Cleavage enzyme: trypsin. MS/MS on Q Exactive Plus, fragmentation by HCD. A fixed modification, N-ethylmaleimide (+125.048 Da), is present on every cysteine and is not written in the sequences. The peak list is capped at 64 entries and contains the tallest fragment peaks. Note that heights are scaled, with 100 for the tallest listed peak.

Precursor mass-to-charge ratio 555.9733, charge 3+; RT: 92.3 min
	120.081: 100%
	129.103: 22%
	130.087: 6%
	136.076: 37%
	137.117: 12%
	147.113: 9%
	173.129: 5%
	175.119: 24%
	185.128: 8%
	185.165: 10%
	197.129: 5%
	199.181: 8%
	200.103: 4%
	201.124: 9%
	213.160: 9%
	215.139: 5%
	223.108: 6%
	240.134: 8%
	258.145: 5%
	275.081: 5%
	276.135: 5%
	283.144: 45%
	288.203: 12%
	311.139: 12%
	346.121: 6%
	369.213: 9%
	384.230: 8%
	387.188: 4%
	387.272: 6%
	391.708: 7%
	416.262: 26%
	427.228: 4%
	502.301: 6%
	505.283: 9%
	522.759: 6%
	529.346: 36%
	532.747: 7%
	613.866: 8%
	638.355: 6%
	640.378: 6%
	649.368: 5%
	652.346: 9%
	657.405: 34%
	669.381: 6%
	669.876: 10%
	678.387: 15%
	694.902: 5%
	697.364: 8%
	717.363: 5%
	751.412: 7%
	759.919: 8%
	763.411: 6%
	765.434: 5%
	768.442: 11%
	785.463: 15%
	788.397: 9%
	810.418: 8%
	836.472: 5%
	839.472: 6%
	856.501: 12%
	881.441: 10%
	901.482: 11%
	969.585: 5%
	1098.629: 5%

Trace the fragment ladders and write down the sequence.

The 3+ precursor ion, m/z 555.9733, has neutral mass 1664.898 Da.

y fragments, read from the C-terminus, starting with one water and one proton (19.018):
y1 175.119: +156.101 = R
y2 288.203: +113.084 = L/I
y3 416.262: +128.059 = Q
y4 529.346: +113.084 = L/I
y5 657.405: +128.059 = Q
y6 785.463: +128.058 = Q
y7 856.501: +71.038 = A
y8 969.585: +113.084 = L/I
y9 1098.629: +129.044 = E
From the final y ion to the whole peptide (MH+): 567.28 = unidentified residues

b fragments, read from the N-terminus, starting with one proton (1.007):
b2 311.139: +310.132 = a gap that fits F + Y (order open)
b ion 881.441: +570.302 = unidentified residues

Across the two ladders, b 311.139 to the complement of y 1098.629: 257.14 = a gap that fits E + K, or R + T (order open)

So far the sequence reads [310.132][257.14]ELAQQLQLR, with masses in place of the unread parts. Any L could be I.

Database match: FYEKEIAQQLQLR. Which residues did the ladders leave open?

310.132: FY, 310.132 by calculation
257.14: EK, 257.138 by calculation
The peptide's calculated mass is 1664.889 Da.

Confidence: confident
Annotation:
120.081 F immonium
136.076 Y immonium
175.119 y1
185.128 IA internal
200.103 AQ internal
240.134 EK-H2O internal
258.145 EK internal
283.144 a2
288.203 y2
311.139 b2
387.188 EKE internal
416.262 y3
529.346 y4
613.866 y10++
640.378 y5-NH3
657.405 y5
669.381 y11-H2O++
669.876 y11-NH3++
678.387 y11++
751.412 y12-NH3++
759.919 y12++
768.442 y6-NH3
785.463 y6
839.472 y7-NH3
856.501 y7
881.441 b7
969.585 y8
1098.629 y9